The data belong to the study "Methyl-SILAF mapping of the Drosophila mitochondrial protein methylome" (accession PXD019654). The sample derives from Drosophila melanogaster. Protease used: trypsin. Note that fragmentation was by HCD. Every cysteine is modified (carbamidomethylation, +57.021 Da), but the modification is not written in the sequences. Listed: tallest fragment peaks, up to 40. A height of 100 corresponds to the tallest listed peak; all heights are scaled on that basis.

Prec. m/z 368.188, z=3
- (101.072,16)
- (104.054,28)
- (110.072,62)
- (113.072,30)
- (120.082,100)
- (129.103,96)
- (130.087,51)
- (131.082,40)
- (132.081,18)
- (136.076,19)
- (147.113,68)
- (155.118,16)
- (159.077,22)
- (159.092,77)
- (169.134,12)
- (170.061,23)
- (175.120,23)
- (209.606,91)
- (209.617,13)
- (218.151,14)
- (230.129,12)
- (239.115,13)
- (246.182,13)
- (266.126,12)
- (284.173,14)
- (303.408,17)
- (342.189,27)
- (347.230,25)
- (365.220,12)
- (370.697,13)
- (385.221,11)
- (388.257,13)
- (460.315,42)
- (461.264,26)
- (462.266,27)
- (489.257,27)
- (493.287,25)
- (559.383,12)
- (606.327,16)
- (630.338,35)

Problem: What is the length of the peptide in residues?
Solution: Residues: 9.

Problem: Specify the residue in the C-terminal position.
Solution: Lysine, written K.

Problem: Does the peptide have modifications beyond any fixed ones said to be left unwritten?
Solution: The answer is no.

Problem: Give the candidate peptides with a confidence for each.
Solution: GTWQHQFAK (confidence 0.99)

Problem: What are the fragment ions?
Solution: 120.082 is F immonium, 129.103 is y1-H2O, 159.092 is W immonium, 147.113 is y1, 110.072 is H immonium, 130.087 is y1-NH3, 131.082 is a2, 630.338 is y5, 159.077 is b2, 101.072 is Q immonium, 218.151 is y2, 365.220 is y3

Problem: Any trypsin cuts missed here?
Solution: No.

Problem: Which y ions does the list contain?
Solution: y1, y2, y3 and y5.

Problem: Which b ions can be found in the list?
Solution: b2.